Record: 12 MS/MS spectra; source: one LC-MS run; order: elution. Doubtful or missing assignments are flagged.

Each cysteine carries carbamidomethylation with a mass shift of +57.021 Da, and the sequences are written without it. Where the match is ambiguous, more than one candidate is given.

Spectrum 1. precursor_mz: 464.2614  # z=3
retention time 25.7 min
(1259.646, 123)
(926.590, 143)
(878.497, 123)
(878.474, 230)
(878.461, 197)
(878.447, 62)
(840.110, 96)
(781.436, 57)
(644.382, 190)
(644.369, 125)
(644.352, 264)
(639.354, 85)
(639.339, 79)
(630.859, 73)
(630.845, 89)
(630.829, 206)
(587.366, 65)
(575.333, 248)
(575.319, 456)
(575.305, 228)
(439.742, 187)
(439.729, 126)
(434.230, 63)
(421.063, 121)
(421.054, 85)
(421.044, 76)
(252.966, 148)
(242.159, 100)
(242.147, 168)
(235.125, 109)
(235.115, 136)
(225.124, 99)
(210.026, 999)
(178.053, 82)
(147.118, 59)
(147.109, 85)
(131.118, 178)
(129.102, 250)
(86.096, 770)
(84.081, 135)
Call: IQGTIPHPITGEK
Estimated confidence: fairly confident
Competing matches: n/a
Precursor error: +0.5 ppm
Explained peaks: 86.096 is immonium L/I, 575.319 is y11^2+, 129.102 is y1-H2O, 878.474 is y8, 630.829 is y12-NH3^2+, 439.742 is y8^2+, 242.147 is b2, 84.081 is immonium K-NH3, 644.369 is y6, 225.124 is b2-NH3, 639.339 is y12^2+, 434.230 is y4

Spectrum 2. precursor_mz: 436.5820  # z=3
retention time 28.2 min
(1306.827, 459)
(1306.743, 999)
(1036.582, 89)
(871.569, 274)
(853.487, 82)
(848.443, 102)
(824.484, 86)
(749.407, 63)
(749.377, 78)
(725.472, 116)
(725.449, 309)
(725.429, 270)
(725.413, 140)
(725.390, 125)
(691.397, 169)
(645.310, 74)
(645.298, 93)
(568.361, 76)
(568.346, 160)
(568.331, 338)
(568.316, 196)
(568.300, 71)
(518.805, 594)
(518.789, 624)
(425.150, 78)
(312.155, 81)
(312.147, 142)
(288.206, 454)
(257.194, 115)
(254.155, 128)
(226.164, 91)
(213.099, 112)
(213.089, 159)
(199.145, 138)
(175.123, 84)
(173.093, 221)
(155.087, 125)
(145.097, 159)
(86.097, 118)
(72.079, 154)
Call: ATVPDVPKPDLR
Estimated confidence: fairly confident
Competing matches: n/a
Precursor error: -0.3 ppm
Explained peaks: 518.789 is y9^2+, 288.206 is y2, 568.331 is y10^2+, 725.429 is y6, 173.093 is b2, 145.097 is a2, 72.079 is immonium V, 254.155 is b3-H2O, 86.097 is immonium L/I, 1036.582 is y9, 824.484 is y7, 312.155 is internal VPD

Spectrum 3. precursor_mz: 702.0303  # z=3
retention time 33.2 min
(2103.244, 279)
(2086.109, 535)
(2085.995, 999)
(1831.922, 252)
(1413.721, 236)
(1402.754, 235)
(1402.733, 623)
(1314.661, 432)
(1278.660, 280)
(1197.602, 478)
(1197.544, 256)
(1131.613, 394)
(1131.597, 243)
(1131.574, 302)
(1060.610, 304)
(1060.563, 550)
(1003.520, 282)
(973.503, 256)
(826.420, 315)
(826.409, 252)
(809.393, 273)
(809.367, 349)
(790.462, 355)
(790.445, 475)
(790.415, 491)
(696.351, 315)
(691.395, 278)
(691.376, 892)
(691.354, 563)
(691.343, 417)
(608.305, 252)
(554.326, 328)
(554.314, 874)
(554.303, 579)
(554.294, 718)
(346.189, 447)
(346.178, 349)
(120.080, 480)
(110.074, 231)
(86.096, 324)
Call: QGSTRAPQFAGGGVVHGPQPR
Estimated confidence: fairly confident
Competing matches: n/a
Precursor error: -1.5 ppm
Explained peaks: 554.303 is y5, 691.354 is y6, 1060.563 is y11, 120.080 is immonium F, 790.445 is y7, 346.189 is y6^2+, 1314.661 is b14, 696.351 is p-NH3^3+, 826.420 is b8, 1278.660 is y13, 809.393 is b8-NH3, 973.503 is b9, 608.305 is b13^2+, 1131.597 is y12, 1413.721 is b15, 110.074 is immonium H

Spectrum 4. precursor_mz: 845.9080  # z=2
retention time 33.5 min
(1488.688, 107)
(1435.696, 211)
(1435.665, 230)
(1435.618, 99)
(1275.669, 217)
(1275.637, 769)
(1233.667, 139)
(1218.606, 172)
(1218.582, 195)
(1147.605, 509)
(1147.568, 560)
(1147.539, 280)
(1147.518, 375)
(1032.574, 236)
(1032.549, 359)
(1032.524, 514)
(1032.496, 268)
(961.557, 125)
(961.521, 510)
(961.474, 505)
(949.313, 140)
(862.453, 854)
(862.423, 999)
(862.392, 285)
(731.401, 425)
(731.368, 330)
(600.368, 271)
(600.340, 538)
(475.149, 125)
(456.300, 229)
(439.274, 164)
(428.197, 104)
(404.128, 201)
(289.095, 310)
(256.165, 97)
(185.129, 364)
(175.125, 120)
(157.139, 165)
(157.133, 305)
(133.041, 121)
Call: AIACGADAVMMGSPLAR
Estimated confidence: confident
Competing matches: n/a
Precursor error: +0.8 ppm
Explained peaks: 862.423 is y8, 1275.637 is y13, 1147.568 is y11, 600.340 is y6, 1032.524 is y10, 961.521 is y9, 731.401 is y7, 185.129 is b2, 157.133 is a2, 1435.665 is y14, 456.300 is y4, 404.128 is internal CGAD, 1218.606 is y12, 439.274 is y4-NH3, 1488.688 is y15-H2O, 256.165 is b3

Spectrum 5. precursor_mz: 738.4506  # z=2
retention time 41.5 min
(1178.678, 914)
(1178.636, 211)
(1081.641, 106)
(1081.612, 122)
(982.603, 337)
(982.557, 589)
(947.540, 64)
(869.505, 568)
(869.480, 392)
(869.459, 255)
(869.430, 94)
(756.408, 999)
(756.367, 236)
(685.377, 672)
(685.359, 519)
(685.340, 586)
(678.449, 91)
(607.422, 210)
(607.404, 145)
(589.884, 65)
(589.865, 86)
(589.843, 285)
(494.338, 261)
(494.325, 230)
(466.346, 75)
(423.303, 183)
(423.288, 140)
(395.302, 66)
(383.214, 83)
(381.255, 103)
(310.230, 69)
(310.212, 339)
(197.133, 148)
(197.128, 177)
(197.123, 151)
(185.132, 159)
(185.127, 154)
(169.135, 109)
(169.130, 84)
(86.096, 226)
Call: LALPVLLAPTSPQR
Estimated confidence: confident
Competing matches: n/a
Precursor error: -0.3 ppm
Explained peaks: 756.408 is y7, 1178.678 is y11, 982.557 is y9, 685.359 is y6, 869.480 is y8, 310.212 is internal LPV, 589.843 is y11^2+, 494.338 is b5, 86.096 is immonium L/I, 607.422 is b6, 197.128 is internal PV, 185.127 is b2, 1081.641 is y10

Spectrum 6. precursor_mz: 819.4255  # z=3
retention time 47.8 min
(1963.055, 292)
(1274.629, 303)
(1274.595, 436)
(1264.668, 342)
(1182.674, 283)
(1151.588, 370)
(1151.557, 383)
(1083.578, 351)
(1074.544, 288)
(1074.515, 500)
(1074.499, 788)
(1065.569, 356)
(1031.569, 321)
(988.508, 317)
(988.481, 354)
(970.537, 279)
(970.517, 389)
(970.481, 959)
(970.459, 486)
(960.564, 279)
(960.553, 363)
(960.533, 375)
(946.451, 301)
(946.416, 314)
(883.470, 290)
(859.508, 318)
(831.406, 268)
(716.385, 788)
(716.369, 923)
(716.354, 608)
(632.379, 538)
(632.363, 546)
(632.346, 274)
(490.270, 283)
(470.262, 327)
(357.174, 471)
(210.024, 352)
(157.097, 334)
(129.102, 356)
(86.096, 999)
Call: SVADRVGGLDLVSIGADDPEAMLR
Estimated confidence: fairly confident
Competing matches: n/a
Precursor error: +6.9 ppm
Explained peaks: 86.096 is immonium L/I, 970.481 is b10, 716.369 is y6, 1074.499 is y10, 357.174 is internal IGAD, 1274.595 is y12, 1065.569 is b11-H2O, 1083.578 is b11, 946.416 is y8, 490.270 is y4, 831.406 is y7

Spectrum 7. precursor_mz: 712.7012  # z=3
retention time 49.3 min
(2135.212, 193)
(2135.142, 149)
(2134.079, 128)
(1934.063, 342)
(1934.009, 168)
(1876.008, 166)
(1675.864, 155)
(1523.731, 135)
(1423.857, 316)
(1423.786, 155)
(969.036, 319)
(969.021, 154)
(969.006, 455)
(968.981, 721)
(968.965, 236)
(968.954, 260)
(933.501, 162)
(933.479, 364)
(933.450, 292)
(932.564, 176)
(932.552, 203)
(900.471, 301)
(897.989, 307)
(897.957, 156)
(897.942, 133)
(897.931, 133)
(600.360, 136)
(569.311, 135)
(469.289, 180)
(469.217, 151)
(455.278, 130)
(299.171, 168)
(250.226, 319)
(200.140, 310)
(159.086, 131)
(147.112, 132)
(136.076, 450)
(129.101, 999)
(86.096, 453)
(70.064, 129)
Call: AKAAGVEAVVFDRGGNQYAGR
Estimated confidence: tentative
Competing matches: n/a
Explained peaks: 968.981 is y19^2+, 136.076 is immonium Y, 933.479 is y18^2+, 200.140 is b2, 897.942 is y17^2+

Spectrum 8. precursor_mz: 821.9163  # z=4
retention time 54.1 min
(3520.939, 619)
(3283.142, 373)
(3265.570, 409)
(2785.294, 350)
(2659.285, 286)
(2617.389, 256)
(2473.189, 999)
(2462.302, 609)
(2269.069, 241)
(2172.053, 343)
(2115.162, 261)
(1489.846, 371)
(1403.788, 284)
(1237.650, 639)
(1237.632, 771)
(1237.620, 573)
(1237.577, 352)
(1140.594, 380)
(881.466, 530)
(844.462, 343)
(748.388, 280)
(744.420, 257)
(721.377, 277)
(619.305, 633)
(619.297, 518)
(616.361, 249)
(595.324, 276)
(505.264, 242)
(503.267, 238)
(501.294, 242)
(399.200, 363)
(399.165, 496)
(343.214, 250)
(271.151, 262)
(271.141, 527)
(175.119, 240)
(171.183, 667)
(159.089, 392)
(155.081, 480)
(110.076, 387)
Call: QAALNQWTEATLAHLQAAEPGSDHQLAWAR
Estimated confidence: fairly confident
Competing matches: n/a
Precursor error: +7.2 ppm
Explained peaks: 2473.189 is y23, 619.305 is y11^2+, 1237.620 is y11, 881.466 is y7, 271.141 is b3, 159.089 is immonium W, 2172.053 is y20, 2659.285 is y24, 748.388 is y21^3+, 744.420 is y6, 616.361 is y5, 175.119 is y1, 503.267 is y4

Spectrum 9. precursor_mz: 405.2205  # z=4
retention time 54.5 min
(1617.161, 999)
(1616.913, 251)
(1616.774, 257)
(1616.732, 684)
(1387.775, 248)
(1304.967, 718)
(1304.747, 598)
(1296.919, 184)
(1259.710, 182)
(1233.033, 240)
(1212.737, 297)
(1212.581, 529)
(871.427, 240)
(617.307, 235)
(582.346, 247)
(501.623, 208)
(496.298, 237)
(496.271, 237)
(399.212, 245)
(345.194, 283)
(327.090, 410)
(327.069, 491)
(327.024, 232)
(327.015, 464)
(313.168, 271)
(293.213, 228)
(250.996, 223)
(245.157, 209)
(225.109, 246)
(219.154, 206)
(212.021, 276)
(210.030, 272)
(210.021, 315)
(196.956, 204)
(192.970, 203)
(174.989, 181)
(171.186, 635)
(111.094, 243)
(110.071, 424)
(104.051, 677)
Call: MNLNHLEAIAHVQK
Estimated confidence: tentative
Competing matches: n/a
Explained peaks: 104.051 is immonium M, 110.071 is immonium H, 582.346 is y5, 496.271 is y13^3+, 1259.710 is y11

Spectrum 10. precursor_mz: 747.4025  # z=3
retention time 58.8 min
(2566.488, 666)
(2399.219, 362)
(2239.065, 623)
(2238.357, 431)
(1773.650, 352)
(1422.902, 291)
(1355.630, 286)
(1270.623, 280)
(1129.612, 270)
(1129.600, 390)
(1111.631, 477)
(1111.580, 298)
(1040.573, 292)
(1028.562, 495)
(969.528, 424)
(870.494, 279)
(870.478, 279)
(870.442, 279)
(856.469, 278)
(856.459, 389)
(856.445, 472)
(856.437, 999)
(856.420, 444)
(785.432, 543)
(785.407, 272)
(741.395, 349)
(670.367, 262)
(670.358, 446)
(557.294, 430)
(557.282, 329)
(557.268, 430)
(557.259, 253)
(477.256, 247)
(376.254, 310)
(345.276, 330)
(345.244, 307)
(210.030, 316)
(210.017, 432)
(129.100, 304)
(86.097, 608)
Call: VRTEALDALAATGTSLLGTSHR
Estimated confidence: fairly confident
Competing matches: n/a
Precursor error: -2.8 ppm
Explained peaks: 86.097 is immonium L/I, 1028.562 is y10, 1111.631 is b11, 557.294 is b5, 969.528 is b9, 1129.600 is y11, 856.459 is b8, 741.395 is p-H2O^3+, 557.282 is y5, 1111.580 is y11-H2O, 1040.573 is b10, 870.478 is y8, 785.407 is b7, 670.367 is y6, 477.256 is y9-H2O^2+

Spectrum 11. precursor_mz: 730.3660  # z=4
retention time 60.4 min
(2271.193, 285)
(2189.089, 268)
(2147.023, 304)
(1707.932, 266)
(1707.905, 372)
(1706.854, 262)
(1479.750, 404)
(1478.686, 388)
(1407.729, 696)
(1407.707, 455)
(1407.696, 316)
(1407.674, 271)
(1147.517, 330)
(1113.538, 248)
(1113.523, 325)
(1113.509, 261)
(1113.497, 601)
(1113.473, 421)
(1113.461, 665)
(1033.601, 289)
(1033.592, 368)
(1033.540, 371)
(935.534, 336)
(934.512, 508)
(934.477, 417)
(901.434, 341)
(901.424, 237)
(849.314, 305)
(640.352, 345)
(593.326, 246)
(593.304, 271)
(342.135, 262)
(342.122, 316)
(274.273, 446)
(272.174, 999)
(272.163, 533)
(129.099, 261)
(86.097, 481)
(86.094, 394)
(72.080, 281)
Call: DARLHILDVMNEAIDVPDEMSPNAPR
Estimated confidence: fairly confident
Competing matches: n/a
Precursor error: +9.8 ppm
Explained peaks: 272.174 is y2, 1113.497 is y10, 934.512 is b8, 86.097 is immonium L/I, 1407.707 is b12, 1033.592 is b9, 2147.023 is b19, 72.080 is immonium V, 1706.854 is b15, 593.326 is b5, 901.424 is y8

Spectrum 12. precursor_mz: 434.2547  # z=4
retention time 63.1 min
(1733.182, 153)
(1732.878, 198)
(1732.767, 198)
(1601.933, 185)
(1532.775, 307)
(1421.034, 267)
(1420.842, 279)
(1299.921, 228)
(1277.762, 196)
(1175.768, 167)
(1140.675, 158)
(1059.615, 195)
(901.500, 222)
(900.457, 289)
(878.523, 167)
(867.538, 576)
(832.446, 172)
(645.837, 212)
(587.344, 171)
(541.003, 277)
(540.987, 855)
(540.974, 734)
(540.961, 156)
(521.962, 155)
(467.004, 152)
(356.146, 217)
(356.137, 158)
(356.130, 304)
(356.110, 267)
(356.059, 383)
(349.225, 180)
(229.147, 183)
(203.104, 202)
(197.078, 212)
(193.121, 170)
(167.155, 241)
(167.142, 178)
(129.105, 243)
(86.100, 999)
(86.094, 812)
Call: LGGSAAHERLLLANLAK
Estimated confidence: tentative
Competing matches: n/a
Explained peaks: 86.094 is immonium L/I, 540.974 is y16^3+, 1277.762 is y11, 521.962 is y15^3+

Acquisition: The sample was sourced from Streptomyces globisporus. Mycelium sonicated in ammonium bicarbonate, TCA/acetone precipitation, reduction, alkylation, trypsin/Lys-C digestion; microflow C18 LC (90 min gradient) on TripleTOF 5600, positive ESI, data-dependent acquisition. Recorded for this sample: strain: M1 (rhizosphere isolate); material: mycelium (intracellular proteins); time: 3 days; extract: tryptic/Lys-C peptides of TCA-precipitated protein. Proteins were proteolysed with trypsin. These spectra were measured on TripleTOF 5600.